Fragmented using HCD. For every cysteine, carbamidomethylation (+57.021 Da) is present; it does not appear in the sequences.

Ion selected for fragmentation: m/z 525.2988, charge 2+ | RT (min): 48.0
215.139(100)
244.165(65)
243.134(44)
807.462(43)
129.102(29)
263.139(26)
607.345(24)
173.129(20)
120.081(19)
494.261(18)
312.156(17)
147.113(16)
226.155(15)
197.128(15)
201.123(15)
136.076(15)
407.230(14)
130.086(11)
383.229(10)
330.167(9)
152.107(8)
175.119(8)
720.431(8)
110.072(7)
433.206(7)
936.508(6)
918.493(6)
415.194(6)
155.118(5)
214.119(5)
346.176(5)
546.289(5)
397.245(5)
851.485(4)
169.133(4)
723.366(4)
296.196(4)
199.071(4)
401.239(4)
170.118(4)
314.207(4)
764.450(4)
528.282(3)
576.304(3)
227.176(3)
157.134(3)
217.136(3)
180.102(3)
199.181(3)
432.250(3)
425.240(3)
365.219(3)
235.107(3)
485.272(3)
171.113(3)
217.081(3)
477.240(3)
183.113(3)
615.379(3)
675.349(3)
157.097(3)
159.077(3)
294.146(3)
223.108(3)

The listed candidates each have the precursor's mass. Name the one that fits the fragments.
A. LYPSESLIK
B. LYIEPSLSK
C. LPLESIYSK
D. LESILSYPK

Best fit: D

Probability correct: 0.99
Labelled peaks: y1 = 147.113, y2 = 244.165, y3 = 407.230, y4 = 494.261, y5 = 607.345, y6 = 720.431, y7 = 807.462, y8 = 936.508, b2 = 243.134, b3 = 330.167, y1-H2O = 129.102, y1-NH3 = 130.086, y2-H2O = 226.155, y4-NH3 = 477.240, y8-H2O = 918.493, b3-H2O = 312.156, b4-H2O = 425.240, a2 = 215.139, int SI-CO = 173.129, int SI-H2O = 183.113, int ES-H2O = 199.071, int IL-CO = 199.181, int SI = 201.123, int ES = 217.081, int IL = 227.176, int SIL-H2O = 296.196, int SIL = 314.207, int SILS = 401.239, imm. Y = 136.076